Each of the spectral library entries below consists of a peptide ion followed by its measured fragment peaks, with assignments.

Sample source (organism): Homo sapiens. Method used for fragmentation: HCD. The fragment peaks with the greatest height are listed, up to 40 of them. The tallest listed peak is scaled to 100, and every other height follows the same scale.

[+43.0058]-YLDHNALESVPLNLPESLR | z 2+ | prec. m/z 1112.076
peak 110.071 39 H immonium, peak 175.119 9 y1, peak 179.082 5 a1, peak 207.076 5 b1, peak 225.098 7 DH-CO internal
peak 252.109 10 HN internal, peak 253.093 6 DH internal, peak 325.187 5 PLN internal, peak 367.136 6 DHN internal, peak 375.235 7 y3
peak 438.172 6 DHNA internal, peak 501.245 10, peak 529.242 5, peak 544.252 8 a4, peak 551.255 5
peak 555.219 5, peak 572.245 12 b4, peak 584.304 10 y5-NH3, peak 601.330 34 y5, peak 643.283 13
peak 669.262 5 b5-NH3, peak 686.289 19 b5, peak 714.321 16, peak 714.416 7 y6, peak 740.294 6 b6-NH3
peak 757.327 19 b6, peak 827.404 5, peak 828.461 7 y7, peak 870.412 5 b7, peak 956.445 6
peak 999.448 4 b8, peak 1038.594 100 y9, peak 1068.474 7 b9-H2O, peak 1137.664 12 y10, peak 1167.538 5 b10-H2O
peak 1224.694 30 y11, peak 1353.737 26 y12, peak 1466.825 13 y13, peak 1537.865 15 y14, peak 1651.904 10 y15
Confidence: 99%

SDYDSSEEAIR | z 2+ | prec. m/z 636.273
peak 102.055 2 E immonium, peak 110.071 10, peak 115.050 2, peak 129.103 13, peak 130.086 2
peak 131.082 2, peak 136.076 100 Y immonium, peak 147.113 6, peak 157.061 19, peak 167.093 2
peak 175.072 17 a2, peak 175.119 18 y1, peak 183.113 5, peak 203.066 32 b2, peak 223.107 6
peak 226.155 6, peak 249.098 10, peak 251.102 19 DY-CO internal, peak 279.097 22 DY internal, peak 288.202 2 y2
peak 320.124 5, peak 348.118 3 b3-H2O, peak 359.239 10 y3, peak 366.129 6 b3, peak 394.124 2 DYD internal
peak 460.787 2, peak 481.153 2 b4, peak 488.284 13 y4, peak 574.281 2, peak 583.285 7
peak 617.325 14 y5, peak 695.418 11, peak 704.357 28 y6, peak 773.373 2 y7-H2O, peak 791.389 63 y7
peak 888.404 7 y8-H2O, peak 890.405 2, peak 906.415 58 y8, peak 920.564 6, peak 1069.482 21 y9
Confidence: 99%

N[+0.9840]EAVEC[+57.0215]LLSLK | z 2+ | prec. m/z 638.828
peak 102.055 11 E immonium, peak 120.081 5, peak 129.102 7 y1-H2O, peak 136.076 8, peak 143.118 12 AV-CO internal
peak 147.113 14 y1, peak 171.113 12 AV internal, peak 182.045 7, peak 199.071 10, peak 201.123 8 LS internal
peak 215.139 6, peak 217.082 47 a2, peak 229.119 14 VE internal, peak 243.135 10, peak 245.077 100 b2
peak 260.197 8 y2, peak 271.092 5, peak 298.103 6 b3-H2O, peak 316.114 54 b3, peak 342.203 5
peak 347.229 27 y3, peak 385.153 5 EC[+57.0215]L-H2O internal, peak 387.189 6 a4, peak 403.166 7 EC[+57.0215]L internal, peak 415.181 9 b4
peak 460.312 12 y4, peak 573.396 6 y5, peak 733.426 20 y6, peak 773.365 5, peak 805.430 16
peak 844.454 6 y7-H2O, peak 849.414 10, peak 862.470 53 y7, peak 864.463 9, peak 936.460 11
peak 961.539 25 y8, peak 993.464 6, peak 1032.573 23 y9, peak 1034.545 6, peak 1049.549 5
Confidence: 99%

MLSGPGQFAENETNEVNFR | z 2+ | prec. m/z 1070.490
peak 175.119 18 y1, peak 217.137 20 a2, peak 245.132 10 b2, peak 283.140 28 PGQ internal, peak 322.187 14 y2
peak 340.161 11 GPGQ internal, peak 409.182 9, peak 436.230 42 y3, peak 525.252 9 b6-H2O, peak 535.301 23 y4
peak 664.338 12 y5, peak 671.319 9 b7, peak 778.382 22 y6, peak 800.375 10 b8-H2O, peak 867.891 20 y15-NH3²⁺
peak 876.403 46 y15²⁺, peak 879.431 37 y7, peak 904.915 25 y16²⁺, peak 905.904 10, peak 937.441 20
peak 948.434 12 y17²⁺, peak 1008.476 25 y8, peak 1009.998 8, peak 1052.568 9, peak 1061.489 11 prec-H2O²⁺
peak 1103.583 36, peak 1122.518 62 y9, peak 1233.549 11 y10-H2O, peak 1234.534 8 y10-NH3, peak 1251.560 57 y10
peak 1305.588 9, peak 1322.597 100 y11, peak 1452.674 8, peak 1469.664 100 y12, peak 1597.730 16 y13
peak 1654.747 16 y14, peak 1751.793 17 y15, peak 1808.799 8, peak 1809.848 8, peak 1895.846 14 y17
Confidence: 99%